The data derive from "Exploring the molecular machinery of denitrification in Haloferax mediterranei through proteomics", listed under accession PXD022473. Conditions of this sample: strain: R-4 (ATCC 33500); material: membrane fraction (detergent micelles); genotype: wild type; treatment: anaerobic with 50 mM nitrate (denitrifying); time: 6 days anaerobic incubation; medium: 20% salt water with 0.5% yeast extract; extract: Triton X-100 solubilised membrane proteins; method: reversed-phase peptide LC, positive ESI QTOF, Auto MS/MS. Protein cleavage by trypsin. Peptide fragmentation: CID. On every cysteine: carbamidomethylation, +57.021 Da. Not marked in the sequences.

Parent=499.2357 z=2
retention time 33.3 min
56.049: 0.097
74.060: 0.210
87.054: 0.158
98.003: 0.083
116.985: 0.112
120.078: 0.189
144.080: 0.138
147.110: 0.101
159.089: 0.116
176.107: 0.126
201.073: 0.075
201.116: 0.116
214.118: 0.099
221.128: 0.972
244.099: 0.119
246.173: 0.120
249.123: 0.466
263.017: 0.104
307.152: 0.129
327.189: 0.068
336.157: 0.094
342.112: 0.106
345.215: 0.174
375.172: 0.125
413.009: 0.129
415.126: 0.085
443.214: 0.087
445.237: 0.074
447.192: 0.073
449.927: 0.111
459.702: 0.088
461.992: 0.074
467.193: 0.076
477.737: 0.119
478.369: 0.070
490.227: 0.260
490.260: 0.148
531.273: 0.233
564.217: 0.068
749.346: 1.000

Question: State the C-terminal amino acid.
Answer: The residue is lysine (K).

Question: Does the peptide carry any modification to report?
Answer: No modifications to list.

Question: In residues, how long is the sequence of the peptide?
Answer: Residues: 9.

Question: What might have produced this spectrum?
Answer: TFSMGEPTK
Confidence in the match: strong, 95%

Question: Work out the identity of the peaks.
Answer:
y1	147.110
y3	345.215
y5	531.273
y7	749.346
y7^2	375.172
b2	249.123
b3	336.157
b4	467.193
a1	74.060
a2	221.128
parent-18^2	490.227
immonium F	120.078

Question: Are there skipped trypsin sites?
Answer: There are none.

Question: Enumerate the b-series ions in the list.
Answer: b2, b3 and b4.

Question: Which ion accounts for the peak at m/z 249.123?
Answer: The ion b2 gives the peak at m/z 249.123; it corresponds to the first 2 residues (TF), charge 1+.